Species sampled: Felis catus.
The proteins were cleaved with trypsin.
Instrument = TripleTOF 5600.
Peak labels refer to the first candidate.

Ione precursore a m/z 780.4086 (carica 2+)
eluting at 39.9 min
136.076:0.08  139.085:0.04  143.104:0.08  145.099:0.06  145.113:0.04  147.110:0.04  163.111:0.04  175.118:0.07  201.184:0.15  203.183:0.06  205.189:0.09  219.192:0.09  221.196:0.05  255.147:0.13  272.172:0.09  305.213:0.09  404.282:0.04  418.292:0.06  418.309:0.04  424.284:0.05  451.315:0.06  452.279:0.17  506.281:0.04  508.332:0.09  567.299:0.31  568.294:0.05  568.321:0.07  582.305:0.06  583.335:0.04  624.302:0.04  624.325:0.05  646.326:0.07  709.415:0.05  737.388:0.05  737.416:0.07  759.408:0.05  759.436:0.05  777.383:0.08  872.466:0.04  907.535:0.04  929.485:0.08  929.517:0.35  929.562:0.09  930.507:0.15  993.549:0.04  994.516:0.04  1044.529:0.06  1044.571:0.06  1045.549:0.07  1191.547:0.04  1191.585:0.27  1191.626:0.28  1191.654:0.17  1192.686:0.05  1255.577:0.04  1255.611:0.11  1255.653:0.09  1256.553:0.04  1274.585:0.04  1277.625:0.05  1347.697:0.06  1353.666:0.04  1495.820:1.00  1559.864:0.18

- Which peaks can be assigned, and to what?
  175.118: y(1) +R
272.172: y(2) +P
506.281: y(4) +AY
452.279: b(1) +[iTRAQ8plex]-F
567.299: b(2) +D
624.325: b(3) +G
737.416: b(4) +I
907.535: b(6) +LG
255.147: y(2)-NH3
646.326: y(6)-CH4SO
759.408: y(7)-CH4SO
929.517: y(9)-CH4SO
424.284: a(1)
709.415: a(4)
136.076: imm Y
305.213: whole tag

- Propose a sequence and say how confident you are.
  [iTRAQ8plex]-FDGILGM[Oxidation]AYPR (confidence 0.99)

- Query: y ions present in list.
  y1, y2 and y4.

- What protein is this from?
  Cathepsin D (A0ABI7W2Q0), residues 191 to 201 (shared; other genes: 3).

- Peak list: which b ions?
  b1, b2, b3, b4 and b6.